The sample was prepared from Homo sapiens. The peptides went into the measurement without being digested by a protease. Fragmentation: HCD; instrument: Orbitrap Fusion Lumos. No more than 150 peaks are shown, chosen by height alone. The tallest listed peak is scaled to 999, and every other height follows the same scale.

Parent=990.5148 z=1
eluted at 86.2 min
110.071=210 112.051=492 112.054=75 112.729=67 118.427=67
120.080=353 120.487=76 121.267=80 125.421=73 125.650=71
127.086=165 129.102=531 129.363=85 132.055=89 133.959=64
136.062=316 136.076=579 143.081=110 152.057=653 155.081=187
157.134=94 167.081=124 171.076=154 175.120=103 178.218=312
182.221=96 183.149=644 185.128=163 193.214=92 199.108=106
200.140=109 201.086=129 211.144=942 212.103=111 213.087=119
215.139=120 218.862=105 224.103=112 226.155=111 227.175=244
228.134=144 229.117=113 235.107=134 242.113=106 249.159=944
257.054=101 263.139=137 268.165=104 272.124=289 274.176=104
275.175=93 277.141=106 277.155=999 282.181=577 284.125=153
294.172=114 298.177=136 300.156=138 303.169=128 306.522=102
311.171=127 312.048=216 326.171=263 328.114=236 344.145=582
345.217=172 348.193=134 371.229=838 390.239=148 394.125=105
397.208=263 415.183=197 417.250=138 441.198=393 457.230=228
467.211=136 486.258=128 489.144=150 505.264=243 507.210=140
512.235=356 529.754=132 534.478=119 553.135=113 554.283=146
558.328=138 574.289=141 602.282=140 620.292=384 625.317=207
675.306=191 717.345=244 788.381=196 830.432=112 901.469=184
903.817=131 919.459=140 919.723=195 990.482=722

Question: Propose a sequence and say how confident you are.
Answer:
* YLLDDPLAA (confidence 99%)

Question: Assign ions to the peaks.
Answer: 136.076 immonium Y, 143.081 y2-H2O, 249.159 a2, 274.176 y3, 277.155 b2, 282.181 PLA internal, 326.171 DPL internal, 328.114 DDP internal, 344.145 LDD internal, 371.229 y4, 390.239 b3, 397.208 DPLA internal, 441.198 LDDP internal, 457.230 LLDD internal, 486.258 y5, 505.264 b4, 602.282 b5-H2O, 620.292 b5, 717.345 b6, 830.432 b7, 901.469 b8

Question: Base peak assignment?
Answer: The ion observed at m/z 277.155 is b2. It represents the first 2 residues (YL), charge 1+.

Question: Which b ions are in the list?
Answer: b2, b3, b4, b5, b6, b7 and b8.

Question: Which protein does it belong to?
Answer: ATP-binding cassette sub-family C member 6 (ABCC6, O95255), residues 774 to 782 (not unique: other genes encoding it, 1).